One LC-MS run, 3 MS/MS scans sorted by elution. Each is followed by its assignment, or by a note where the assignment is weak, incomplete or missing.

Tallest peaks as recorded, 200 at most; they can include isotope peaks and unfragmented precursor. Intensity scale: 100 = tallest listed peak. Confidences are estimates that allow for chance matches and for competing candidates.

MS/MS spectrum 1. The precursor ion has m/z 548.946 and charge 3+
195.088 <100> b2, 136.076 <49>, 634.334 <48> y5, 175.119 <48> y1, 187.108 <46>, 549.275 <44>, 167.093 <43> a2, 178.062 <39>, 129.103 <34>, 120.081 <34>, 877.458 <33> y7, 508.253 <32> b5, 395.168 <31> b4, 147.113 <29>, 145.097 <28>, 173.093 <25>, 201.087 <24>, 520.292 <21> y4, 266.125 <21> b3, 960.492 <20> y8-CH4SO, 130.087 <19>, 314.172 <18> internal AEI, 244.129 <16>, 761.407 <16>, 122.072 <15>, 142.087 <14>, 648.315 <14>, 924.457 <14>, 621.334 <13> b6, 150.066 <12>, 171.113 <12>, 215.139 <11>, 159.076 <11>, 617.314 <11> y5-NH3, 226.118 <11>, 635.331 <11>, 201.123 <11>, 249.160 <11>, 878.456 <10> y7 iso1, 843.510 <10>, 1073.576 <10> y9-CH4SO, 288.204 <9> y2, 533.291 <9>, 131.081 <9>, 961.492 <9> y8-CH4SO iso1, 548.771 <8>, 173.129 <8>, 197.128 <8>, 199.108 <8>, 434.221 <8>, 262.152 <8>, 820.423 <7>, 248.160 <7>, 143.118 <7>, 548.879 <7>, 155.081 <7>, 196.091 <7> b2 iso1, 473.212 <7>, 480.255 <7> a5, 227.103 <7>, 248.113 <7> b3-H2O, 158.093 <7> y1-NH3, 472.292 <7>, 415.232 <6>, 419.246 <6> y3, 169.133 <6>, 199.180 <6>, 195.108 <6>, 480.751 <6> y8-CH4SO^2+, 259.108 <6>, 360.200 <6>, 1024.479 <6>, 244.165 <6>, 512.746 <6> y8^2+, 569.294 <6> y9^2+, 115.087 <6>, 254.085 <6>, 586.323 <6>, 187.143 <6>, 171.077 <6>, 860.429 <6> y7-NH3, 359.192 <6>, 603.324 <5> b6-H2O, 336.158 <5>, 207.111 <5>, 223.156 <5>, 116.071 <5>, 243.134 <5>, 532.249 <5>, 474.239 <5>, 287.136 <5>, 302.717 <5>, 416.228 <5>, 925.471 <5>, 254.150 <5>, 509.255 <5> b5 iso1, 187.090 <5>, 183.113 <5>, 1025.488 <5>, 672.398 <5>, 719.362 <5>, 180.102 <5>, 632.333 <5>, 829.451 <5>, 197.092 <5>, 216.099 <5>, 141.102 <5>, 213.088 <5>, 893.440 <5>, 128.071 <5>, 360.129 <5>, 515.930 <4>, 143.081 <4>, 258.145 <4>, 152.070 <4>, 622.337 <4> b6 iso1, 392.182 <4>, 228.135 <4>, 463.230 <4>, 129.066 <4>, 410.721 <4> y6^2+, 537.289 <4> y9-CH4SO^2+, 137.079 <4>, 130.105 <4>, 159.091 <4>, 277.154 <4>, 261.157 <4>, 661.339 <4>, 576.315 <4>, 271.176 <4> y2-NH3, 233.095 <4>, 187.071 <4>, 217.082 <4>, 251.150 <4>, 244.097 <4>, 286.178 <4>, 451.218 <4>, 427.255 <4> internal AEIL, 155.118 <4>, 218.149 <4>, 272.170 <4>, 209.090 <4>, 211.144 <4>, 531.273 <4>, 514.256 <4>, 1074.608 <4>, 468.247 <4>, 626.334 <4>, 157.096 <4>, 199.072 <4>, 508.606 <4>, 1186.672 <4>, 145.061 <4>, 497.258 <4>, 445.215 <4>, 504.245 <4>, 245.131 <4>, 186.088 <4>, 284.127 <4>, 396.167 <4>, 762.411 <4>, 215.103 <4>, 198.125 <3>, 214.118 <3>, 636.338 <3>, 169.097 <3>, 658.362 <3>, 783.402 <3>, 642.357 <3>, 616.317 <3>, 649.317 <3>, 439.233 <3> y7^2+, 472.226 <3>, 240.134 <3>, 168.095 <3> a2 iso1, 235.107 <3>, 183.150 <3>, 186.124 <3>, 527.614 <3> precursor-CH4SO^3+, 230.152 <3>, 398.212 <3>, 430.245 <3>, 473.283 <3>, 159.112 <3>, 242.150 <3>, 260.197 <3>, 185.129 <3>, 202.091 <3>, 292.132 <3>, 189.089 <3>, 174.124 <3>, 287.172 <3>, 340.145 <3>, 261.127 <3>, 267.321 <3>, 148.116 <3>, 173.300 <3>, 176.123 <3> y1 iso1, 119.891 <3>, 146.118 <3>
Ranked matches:
1. GHAEILM(+15.99)GK(+58.01)NTMIR [moderate, 75%]

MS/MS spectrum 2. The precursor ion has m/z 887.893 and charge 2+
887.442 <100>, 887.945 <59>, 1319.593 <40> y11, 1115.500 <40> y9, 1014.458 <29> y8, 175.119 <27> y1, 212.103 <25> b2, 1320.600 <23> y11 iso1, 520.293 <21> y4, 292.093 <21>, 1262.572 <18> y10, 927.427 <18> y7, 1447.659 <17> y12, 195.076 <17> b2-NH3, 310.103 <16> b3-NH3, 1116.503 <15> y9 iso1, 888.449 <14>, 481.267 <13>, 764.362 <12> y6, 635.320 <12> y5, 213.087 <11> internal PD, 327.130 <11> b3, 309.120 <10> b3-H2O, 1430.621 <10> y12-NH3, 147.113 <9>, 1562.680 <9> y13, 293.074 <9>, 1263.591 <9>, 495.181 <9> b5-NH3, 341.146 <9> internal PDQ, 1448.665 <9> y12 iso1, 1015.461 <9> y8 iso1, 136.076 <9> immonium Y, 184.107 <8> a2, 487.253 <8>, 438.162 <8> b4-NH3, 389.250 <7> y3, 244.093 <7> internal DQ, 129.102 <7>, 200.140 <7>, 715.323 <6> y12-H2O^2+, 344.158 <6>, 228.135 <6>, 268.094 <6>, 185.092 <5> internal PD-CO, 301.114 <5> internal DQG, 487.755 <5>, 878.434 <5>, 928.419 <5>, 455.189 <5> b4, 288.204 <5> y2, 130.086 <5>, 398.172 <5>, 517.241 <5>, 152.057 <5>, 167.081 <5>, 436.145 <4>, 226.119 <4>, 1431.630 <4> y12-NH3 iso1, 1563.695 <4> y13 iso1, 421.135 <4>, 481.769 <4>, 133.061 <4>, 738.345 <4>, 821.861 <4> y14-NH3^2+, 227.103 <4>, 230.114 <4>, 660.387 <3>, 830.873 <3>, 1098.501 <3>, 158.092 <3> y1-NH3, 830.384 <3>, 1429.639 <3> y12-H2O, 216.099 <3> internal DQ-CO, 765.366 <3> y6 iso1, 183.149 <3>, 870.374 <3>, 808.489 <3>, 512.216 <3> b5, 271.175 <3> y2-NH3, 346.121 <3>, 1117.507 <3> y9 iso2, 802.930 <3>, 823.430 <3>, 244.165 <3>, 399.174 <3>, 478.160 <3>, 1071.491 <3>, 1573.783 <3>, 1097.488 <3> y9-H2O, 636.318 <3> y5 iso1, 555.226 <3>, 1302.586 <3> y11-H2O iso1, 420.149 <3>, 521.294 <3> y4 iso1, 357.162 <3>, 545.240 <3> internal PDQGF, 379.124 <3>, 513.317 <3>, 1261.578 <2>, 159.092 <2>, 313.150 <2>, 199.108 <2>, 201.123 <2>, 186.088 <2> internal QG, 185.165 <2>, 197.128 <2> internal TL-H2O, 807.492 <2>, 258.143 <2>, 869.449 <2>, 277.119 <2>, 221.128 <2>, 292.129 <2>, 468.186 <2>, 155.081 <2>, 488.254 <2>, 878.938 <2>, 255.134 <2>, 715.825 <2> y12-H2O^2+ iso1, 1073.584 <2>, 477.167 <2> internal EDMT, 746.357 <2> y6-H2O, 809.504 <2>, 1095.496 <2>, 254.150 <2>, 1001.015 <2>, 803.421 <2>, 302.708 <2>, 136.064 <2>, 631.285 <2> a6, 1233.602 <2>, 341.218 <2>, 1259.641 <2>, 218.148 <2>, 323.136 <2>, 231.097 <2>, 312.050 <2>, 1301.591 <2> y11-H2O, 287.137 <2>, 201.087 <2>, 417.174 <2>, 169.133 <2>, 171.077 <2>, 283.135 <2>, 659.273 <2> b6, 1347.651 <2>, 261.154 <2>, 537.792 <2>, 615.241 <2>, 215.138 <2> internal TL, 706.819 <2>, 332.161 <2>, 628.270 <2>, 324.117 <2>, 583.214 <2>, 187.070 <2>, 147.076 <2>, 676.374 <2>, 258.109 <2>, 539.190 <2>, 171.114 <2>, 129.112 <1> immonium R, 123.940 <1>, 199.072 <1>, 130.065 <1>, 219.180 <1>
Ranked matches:
1. NPDQGFTSYEDMTLR isolated at M+1 [very high, 99%]
Modified residues: none
Chemical formula: C75H112N20O28S
Protein's organism: Caenorhabditis elegans

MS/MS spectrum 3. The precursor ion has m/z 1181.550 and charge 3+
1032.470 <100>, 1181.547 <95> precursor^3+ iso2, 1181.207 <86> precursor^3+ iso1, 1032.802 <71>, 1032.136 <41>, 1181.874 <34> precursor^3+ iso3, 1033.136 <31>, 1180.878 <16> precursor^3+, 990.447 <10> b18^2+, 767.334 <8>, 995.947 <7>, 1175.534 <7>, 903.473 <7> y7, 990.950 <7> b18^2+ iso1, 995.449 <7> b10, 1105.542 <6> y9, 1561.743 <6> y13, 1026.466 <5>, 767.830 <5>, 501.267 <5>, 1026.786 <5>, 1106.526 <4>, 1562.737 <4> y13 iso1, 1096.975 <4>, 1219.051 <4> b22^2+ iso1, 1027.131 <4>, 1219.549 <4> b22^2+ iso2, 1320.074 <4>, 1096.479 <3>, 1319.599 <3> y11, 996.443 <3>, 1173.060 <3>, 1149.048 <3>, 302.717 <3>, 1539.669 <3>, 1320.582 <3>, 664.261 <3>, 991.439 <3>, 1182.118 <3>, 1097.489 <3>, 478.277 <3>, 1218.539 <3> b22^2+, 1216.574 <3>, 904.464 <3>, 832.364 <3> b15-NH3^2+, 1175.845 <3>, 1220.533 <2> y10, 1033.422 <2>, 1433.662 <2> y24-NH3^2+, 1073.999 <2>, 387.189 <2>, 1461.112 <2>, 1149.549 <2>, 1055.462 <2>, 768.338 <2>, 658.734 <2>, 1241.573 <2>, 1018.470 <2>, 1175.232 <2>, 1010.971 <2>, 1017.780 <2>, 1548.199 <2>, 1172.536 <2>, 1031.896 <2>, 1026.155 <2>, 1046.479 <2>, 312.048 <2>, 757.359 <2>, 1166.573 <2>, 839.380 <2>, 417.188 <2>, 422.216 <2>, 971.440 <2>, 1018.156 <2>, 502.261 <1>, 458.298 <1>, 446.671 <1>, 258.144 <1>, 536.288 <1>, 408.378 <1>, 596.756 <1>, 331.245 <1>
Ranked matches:
1. FALDPGGSSYDRERESPDEIVDSDQWTLAER isolated at M+2 [low, 60%]

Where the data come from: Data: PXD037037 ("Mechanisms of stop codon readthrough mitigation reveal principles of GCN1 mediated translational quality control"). The study covers Caenorhabditis elegans and Homo sapiens. The protease used was trypsin. Instrument: Q Exactive HF, HCD.